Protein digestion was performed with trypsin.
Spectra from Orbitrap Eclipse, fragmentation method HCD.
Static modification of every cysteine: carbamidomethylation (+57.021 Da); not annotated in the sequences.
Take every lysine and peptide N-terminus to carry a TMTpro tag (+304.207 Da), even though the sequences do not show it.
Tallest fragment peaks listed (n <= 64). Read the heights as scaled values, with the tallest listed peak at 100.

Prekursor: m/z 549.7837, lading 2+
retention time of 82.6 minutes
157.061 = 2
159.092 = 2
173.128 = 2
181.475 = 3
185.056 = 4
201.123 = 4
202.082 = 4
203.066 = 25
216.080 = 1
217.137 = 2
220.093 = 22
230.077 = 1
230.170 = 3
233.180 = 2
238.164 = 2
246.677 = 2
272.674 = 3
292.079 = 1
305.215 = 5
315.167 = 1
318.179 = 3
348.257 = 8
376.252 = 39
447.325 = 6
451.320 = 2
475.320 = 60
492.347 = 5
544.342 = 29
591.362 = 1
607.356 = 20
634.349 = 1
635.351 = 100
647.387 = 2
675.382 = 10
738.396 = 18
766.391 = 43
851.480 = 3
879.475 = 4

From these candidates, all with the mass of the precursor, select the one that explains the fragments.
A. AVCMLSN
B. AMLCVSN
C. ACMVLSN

AVCMLSN, choice A. Matched b and y ions stand at 6 for A, 3 for B and 4 for C.

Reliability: 95%
Labelled peaks: {"LS-CO internal": 173.128, "LS internal": 201.123, "y2-H2O": 202.082, "y2-NH3": 203.066, "y2": 220.093, "CM internal": 292.079, "intact tag": 305.215, "y3-H2O": 315.167, "a1": 348.257, "b1": 376.252, "a2": 447.325, "b2": 475.320, "a3": 607.356, "b3": 635.351, "a4": 738.396, "b4": 766.391, "a5": 851.480, "b5": 879.475}